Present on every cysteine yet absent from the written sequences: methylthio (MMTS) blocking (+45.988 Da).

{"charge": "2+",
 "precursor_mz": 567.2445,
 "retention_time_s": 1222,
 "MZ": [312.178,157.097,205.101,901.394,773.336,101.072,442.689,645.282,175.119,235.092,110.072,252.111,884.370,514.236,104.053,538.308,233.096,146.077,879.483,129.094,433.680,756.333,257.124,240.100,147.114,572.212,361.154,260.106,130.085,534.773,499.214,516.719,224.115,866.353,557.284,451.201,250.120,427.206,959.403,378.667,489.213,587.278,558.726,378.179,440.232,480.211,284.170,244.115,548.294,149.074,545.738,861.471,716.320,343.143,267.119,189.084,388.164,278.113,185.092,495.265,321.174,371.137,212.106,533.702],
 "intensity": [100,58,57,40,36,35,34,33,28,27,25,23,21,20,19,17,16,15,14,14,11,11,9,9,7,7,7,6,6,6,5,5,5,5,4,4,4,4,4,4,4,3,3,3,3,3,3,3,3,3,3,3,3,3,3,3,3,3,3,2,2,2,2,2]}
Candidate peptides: {"TMQQMSDHR": "99%"}
Molecular formula: C43H72N16O16S2 | Explained intensity: 62% | Precursor neutral mass: 1132.474 Da | Order not shown by the fragments: none
Ions assigned:
| m/z | ion |
|---|---|
| 175.119 | y1 |
| 312.178 | y2 |
| 427.206 | y3 |
| 514.236 | y4 |
| 645.282 | y5 |
| 773.336 | y6 |
| 901.394 | y7 |
| 451.201 | y7++ |
| 516.719 | y8++ |
| 233.096 | b2 |
| 361.154 | b3 |
| 489.213 | b4 |
| 884.370 | y7-NH3 |
| 442.689 | y7-NH3++ |
| 343.143 | b3-H2O |
| 205.101 | a2 |
| 558.726 | prec-NH3++ |
| 257.124 | int. QQ |
| 260.106 | int. MQ |
| 388.164 | int. MQQ |
| 101.072 | immonium Q |
| 104.053 | immonium M |
| 110.072 | immonium H |

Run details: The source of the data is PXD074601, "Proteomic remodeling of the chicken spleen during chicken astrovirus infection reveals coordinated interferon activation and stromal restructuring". Organism of origin: Gallus gallus. Sample details: strain: specific-pathogen-free White Leghorn; material: spleen; time: 4 days post-infection. Peptides were generated by digestion with trypsin. Tandem mass spectra were obtained on Q Exactive.